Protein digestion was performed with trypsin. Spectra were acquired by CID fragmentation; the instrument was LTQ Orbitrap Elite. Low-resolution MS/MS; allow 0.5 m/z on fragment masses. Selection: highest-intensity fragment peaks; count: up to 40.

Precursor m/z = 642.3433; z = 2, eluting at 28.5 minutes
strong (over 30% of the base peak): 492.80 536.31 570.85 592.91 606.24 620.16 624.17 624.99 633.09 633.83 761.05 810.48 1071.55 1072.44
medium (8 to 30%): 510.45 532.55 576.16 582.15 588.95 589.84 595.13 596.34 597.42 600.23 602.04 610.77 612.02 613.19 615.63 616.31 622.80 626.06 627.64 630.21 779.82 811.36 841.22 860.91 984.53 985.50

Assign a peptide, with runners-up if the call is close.
VISC(pam)PHLGASTK - 90%

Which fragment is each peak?
576.16 -> y6 | 810.48 -> y8 | 984.53 -> y9 | 492.80 -> y9(2+) | 1071.55 -> y10 | 536.31 -> y10(2+) | 592.91 -> y11(2+) | 633.09 -> precursor-H2O(2+) | 811.36 -> y8 M+1 | 1072.44 -> y10 M+1